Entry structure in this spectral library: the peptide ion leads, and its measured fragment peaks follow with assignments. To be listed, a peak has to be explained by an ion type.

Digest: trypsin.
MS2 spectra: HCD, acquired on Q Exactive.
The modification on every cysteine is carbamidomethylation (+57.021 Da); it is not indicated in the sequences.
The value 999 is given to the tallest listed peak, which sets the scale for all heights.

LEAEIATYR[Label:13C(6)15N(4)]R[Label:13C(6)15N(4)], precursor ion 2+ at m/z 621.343
102.056 245 imm. E
136.076 214 imm. Y
173.093 138 internal-AT
185.128 999 y1
201.088 180 internal-EA
215.140 693 a2
243.134 834 b2
314.172 250 b3
400.237 345 y6++
443.216 244 b4
500.279 782 y8++
564.800 200 y9++
686.384 299 y5
981.530 211 y8-H2O
999.545 131 y8
P(correct): 0.99

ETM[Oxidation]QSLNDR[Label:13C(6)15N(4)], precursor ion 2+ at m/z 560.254
101.072 167 imm. Q
102.055 160 a1
185.128 751 y1
203.103 144 a2
213.087 132 b2-H2O
276.101 140 internal-M[Oxidation]Q
300.155 171 y2
360.124 209 b3-H2O
362.685 104 y6-H2O++
377.149 141 internal-TM[Oxidation]Q
396.184 113 y3-H2O
413.207 157 y7-CH4SO++
414.198 443 y3
445.208 107 y7++
527.282 487 y4
614.314 999 y5
725.348 472 y6-NH3
742.372 626 y6
825.407 148 y7-CH4SO
889.403 135 y7
P(correct): 0.99

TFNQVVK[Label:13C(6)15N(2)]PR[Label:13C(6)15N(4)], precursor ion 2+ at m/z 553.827
101.072 269 imm. Q
120.081 683 imm. F
185.128 404 y1
221.129 999 a2
243.108 209 internal-NQ
249.124 253 b2
282.180 348 y2
418.289 197 y3
429.768 141 y7++
517.358 470 y4
616.430 328 y5
744.481 170 y6
841.498 125 y7-NH3
858.529 459 y7
P(correct): 0.99